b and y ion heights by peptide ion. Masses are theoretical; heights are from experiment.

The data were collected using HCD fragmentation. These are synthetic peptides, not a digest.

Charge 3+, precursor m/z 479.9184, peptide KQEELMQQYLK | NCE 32
147.113(87) (y(1))
257.161(11) (b(2))
260.197(43) (y(2))
276.163(5) (y(4)^2+)
386.203(14) (b(3))
405.713(5) (y(6)^2+)
423.260(28) (y(3))
462.255(4) (y(7)^2+)
551.319(22) (y(4))
628.330(100) (b(5))
646.321(5) (b(10)^2+)
679.377(51) (y(5))
759.371(20) (b(6))
810.418(26) (y(6))
1015.488(4) (b(8))

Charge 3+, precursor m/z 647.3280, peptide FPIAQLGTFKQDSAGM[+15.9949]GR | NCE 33
175.119(8) (y(1))
232.140(9) (y(2))
245.128(65) (b(2))
254.121(1) (y(5)^2+)
297.637(2) (y(6)^2+)
358.213(16) (b(3))
379.176(2) (y(3))
419.180(3) (y(8)^2+)
429.250(16) (b(4))
436.197(22) (y(4))
483.227(18) (y(9)^2+)
507.234(17) (y(5))
556.761(9) (y(10)^2+)
557.308(9) (b(5))
594.266(51) (y(6))
607.285(8) (y(11)^2+)
616.345(2) (b(11)^2+)
635.796(37) (y(12)^2+)
670.392(8) (b(6))
673.859(2) (b(12)^2+)
692.338(36) (y(13)^2+)
709.293(52) (y(7))
727.414(4) (b(7))
756.367(26) (y(14)^2+)
791.886(100) (y(15)^2+)
828.461(6) (b(8))
837.352(51) (y(8))
848.428(43) (y(16)^2+)
883.433(1) (b(17)^2+)
896.954(13) (y(17)^2+)
965.447(19) (y(9))
975.530(2) (b(9))
1112.515(9) (y(10))
1213.563(4) (y(11))
1270.584(13) (y(12))
1383.669(6) (y(13))

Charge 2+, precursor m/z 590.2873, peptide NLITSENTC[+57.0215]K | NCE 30
147.113(7) (y(1))
228.134(66) (b(2))
307.143(9) (y(2))
341.218(39) (b(3))
408.191(4) (y(3))
442.266(5) (b(4))
476.724(4) (y(8)^2+)
522.234(8) (y(4))
651.277(7) (y(5))
738.309(27) (y(6))
839.356(100) (y(7))
952.440(74) (y(8))

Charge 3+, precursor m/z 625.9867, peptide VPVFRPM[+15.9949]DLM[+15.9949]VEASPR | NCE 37
175.119(15) (y(1))
197.128(69) (b(2))
272.172(24) (y(2))
296.197(4) (b(3))
329.680(2) (y(6)^2+)
359.204(22) (y(3))
403.197(2) (y(7)^2+)
430.241(83) (y(4))
479.744(5) (b(8)^2+)
536.286(2) (b(9)^2+)
559.283(100) (y(5))
609.804(3) (b(10)^2+)
639.297(6) (y(11)^2+)
658.352(88) (y(6))
717.347(5) (y(12)^2+)
759.378(76) (b(13)^2+)
790.882(38) (y(13)^2+)
805.387(17) (y(7))
840.416(28) (y(14)^2+)
888.942(10) (y(15)^2+)
918.471(8) (y(8))
958.482(9) (b(8))
1033.498(2) (y(9))
1071.566(2) (b(9))
1218.601(2) (b(10))
1277.586(2) (y(11))

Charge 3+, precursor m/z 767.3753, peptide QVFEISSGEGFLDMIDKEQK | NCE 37
138.089(18) (y(2)^2+)
147.113(48) (y(1))
228.134(68) (b(2))
275.171(31) (y(2))
404.214(28) (y(3))
504.245(34) (b(4))
532.309(100) (y(4))
647.336(88) (y(5))
760.420(62) (y(6))
891.460(78) (y(7))
1006.487(93) (y(8))
1119.571(60) (y(9))
1266.640(22) (y(10))
1323.661(35) (y(11))

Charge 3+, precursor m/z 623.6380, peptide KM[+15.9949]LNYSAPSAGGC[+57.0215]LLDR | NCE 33
175.119(100) (y(1))
195.114(7) (b(3)^2+)
252.136(2) (b(4)^2+)
276.138(4) (b(2))
290.146(15) (y(2))
333.668(2) (b(5)^2+)
338.676(5) (y(5)^2+)
377.184(3) (b(6)^2+)
389.222(2) (b(3))
403.230(23) (y(3))
431.216(3) (y(8)^2+)
503.265(13) (b(4))
516.314(19) (y(4))
523.258(64) (y(10)^2+)
558.777(3) (y(11)^2+)
666.328(12) (b(5))
676.345(12) (y(5))
733.366(22) (y(6))
753.360(11) (b(6))
790.384(72) (b(15)^2+)
790.388(72) (y(7))
797.388(4) (y(15)^2+)
824.397(38) (b(7))
861.425(37) (y(8))
948.457(47) (y(9))
1045.510(28) (y(10))

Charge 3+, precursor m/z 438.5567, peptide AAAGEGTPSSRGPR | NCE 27
143.081(22) (b(2))
175.119(1) (y(1))
214.119(4) (b(3))
271.140(1) (b(4))
272.172(1) (y(2))
329.193(1) (y(3))
330.183(1) (y(6)^2+)
378.709(6) (y(7)^2+)
400.183(1) (b(5))
429.233(2) (y(8)^2+)
457.744(33) (y(9)^2+)
522.265(17) (y(10)^2+)
550.776(75) (y(11)^2+)
586.294(100) (y(12)^2+)
621.813(10) (y(13)^2+)
756.411(1) (y(7))
914.480(1) (y(9))

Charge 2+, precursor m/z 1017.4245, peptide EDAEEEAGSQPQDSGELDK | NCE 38
147.113(8) (y(1))
245.077(32) (b(2))
262.140(19) (y(2))
316.114(22) (b(3))
375.224(17) (y(3))
445.157(15) (b(4))
561.288(19) (y(5))
574.199(7) (b(5))
648.320(48) (y(6))
763.347(19) (y(7))
988.458(100) (y(9))
1260.570(12) (y(12))
1331.607(8) (y(13))

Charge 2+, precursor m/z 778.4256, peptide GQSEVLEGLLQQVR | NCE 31
175.119(21) (y(1))
186.087(28) (b(2))
273.119(11) (b(3))
274.187(9) (y(2))
402.162(11) (b(4))
402.246(14) (y(3))
501.230(6) (b(5))
530.305(27) (y(4))
614.314(2) (b(6))
643.389(34) (y(5))
743.357(2) (b(7))
756.473(14) (y(6))
813.494(98) (y(7))
913.463(2) (b(9))
942.537(82) (y(8))
1055.621(100) (y(9))
1154.689(37) (y(10))
1283.732(13) (y(11))
1370.764(29) (y(12))

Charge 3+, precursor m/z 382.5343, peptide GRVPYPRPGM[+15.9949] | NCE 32
166.053(4) (y(1))
205.629(2) (b(4)^2+)
214.130(18) (b(2))
223.075(3) (y(2))
287.144(3) (y(5)^2+)
313.198(100) (b(3))
320.127(8) (y(3))
410.251(4) (b(4))
413.738(4) (b(7)^2+)
476.229(4) (y(4))
490.775(3) (b(9)^2+)
573.281(53) (y(5))
736.345(1) (y(6))

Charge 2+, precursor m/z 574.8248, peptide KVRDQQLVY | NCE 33
182.081(25) (y(1))
281.150(18) (y(2))
314.182(6) (b(5)^2+)
378.212(38) (b(6)^2+)
384.272(2) (b(3))
434.754(100) (b(7)^2+)
484.288(39) (b(8)^2+)
499.299(13) (b(4))
627.357(9) (b(5))
755.416(37) (b(6))
868.500(55) (b(7))
921.479(4) (y(7))
967.568(15) (b(8))
1020.547(4) (y(8))

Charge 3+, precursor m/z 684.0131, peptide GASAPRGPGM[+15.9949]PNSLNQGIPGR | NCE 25
129.066(5) (b(2))
165.100(1) (y(3)^2+)
175.119(5) (y(1))
216.098(7) (b(3))
232.140(3) (y(2))
287.135(5) (b(4))
329.193(100) (y(3))
371.204(4) (y(7)^2+)
427.746(1) (y(8)^2+)
442.277(5) (y(4))
449.714(8) (b(10)^2+)
499.299(28) (y(5))
540.289(3) (b(6))
555.261(6) (b(12)^2+)
576.810(26) (y(11)^2+)
597.310(2) (b(7))
598.777(10) (b(13)^2+)
627.357(12) (y(6))
655.320(7) (b(14)^2+)
712.341(6) (b(15)^2+)
741.400(33) (y(7))
751.385(4) (b(9))
776.370(11) (b(16)^2+)
804.881(12) (b(17)^2+)
854.484(7) (y(8))
861.423(14) (b(18)^2+)
882.452(26) (y(17)^2+)
898.420(34) (b(10))
917.971(20) (y(18)^2+)
941.516(11) (y(9))
961.487(8) (y(19)^2+)
1055.559(2) (y(10))
1109.516(3) (b(12))
1152.612(8) (y(11))
1196.548(2) (b(13))
1309.632(3) (b(14))